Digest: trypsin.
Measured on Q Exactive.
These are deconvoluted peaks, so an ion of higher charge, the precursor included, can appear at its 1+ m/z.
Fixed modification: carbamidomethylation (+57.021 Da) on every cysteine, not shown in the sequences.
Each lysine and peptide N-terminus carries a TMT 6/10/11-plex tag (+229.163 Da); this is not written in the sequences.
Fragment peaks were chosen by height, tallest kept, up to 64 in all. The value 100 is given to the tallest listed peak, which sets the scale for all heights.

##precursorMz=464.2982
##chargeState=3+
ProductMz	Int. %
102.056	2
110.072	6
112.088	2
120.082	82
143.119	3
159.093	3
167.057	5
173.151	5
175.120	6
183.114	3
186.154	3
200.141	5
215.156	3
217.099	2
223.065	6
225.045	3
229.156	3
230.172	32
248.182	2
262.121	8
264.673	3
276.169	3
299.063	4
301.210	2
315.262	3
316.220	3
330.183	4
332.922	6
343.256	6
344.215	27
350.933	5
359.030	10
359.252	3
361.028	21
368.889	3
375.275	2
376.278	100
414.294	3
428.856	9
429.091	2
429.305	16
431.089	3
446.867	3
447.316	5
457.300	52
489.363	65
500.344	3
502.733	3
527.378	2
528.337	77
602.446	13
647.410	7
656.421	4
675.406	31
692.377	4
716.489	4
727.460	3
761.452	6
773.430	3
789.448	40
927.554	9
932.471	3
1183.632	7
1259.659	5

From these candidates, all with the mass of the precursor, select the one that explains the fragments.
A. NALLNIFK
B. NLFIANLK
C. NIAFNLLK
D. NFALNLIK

(C)

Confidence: confident
Fragment assignments:
| m/z | ion |
|---|---|
| 376.278 | y1 |
| 120.082 | imm F |
| 528.337 | b3 |
| 489.363 | y2 |
| 457.300 | b2 |
| 789.448 | b5 |
| 230.172 | cleaved tag |
| 675.406 | b4 |
| 344.215 | b1 |
| 429.305 | a2 |
| 602.446 | y3 |
| 262.121 | internal-FN |
| 647.410 | a4 |
| 761.452 | a5 |
| 716.489 | y4 |
| 500.344 | a3 |
| 359.252 | y1-NH3 |
| 316.220 | a1 |